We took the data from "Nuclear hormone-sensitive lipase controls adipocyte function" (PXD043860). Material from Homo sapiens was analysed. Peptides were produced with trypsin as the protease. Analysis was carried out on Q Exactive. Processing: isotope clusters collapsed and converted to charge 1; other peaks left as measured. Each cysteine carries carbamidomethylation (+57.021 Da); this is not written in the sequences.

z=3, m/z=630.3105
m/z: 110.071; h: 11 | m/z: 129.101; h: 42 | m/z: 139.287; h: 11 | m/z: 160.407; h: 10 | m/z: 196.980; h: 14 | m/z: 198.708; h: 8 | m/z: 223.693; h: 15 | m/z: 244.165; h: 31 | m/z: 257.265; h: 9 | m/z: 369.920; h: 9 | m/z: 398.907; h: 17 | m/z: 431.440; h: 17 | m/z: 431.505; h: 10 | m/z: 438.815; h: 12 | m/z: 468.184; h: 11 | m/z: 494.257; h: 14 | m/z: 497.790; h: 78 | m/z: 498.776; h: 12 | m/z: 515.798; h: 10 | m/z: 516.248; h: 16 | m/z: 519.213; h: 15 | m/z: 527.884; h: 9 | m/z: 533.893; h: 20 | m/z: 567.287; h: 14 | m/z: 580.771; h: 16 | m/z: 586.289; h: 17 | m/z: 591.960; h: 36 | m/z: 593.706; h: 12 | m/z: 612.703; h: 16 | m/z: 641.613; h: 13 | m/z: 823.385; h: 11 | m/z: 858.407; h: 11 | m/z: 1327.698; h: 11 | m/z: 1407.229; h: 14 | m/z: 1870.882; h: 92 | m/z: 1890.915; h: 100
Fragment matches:
m/z 110.071: immonium H
m/z 129.101: b2++
m/z 244.165: y2
m/z 823.385: b14++
Possible peptides:
- KKCASM(ox)VHLSQACQPK (prob. 60%)
- other (prob. 40%)